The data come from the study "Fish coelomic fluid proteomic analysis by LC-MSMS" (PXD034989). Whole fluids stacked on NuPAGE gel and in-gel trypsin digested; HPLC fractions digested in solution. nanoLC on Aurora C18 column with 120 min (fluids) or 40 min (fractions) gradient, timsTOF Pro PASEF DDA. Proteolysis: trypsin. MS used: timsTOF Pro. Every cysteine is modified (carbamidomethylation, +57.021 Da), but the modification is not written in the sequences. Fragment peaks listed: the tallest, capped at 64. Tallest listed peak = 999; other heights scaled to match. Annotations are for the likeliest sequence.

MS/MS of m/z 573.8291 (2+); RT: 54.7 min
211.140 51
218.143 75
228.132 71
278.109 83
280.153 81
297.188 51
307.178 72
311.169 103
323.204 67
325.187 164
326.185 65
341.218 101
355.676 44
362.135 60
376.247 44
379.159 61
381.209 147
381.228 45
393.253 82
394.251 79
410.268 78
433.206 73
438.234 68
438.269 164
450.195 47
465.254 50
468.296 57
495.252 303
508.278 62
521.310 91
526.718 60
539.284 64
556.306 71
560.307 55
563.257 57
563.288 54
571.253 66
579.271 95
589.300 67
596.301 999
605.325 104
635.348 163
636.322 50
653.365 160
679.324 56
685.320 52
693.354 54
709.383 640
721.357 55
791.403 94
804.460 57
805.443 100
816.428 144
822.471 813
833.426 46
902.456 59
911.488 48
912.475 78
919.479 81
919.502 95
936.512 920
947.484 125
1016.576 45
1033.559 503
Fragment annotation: 596.301 -> y5; 936.512 -> y8; 822.471 -> y7; 709.383 -> y6; 1033.559 -> y9; 495.252 -> y4; 325.187 -> b3; 438.269 -> b4; 381.209 -> y3; 341.218 -> NLI internal; 805.443 -> y7-NH3; 579.271 -> y5-NH3; 278.109 -> NY internal; 919.479 -> y8-NH3; 912.475 -> b8-NH3; 307.178 -> b3-H2O; 228.132 -> NL internal; 508.278 -> y9-H2O²⁺; 379.159 -> TNY internal; 804.460 -> y7-H2O; 211.140 -> b2; 297.188 -> a3; 911.488 -> b8-H2O; 450.195 -> TNYA internal
Hits:
  LPNLITNYAK 99%
Explained intensity: 66%; Bond coverage: 7 of 9; Protein: Vitellogenin-like (LOC113039913, A0A6P6J7D4); Measured neutral mass: 1145.644 Da; Residues the ladder does not order: Y8-K10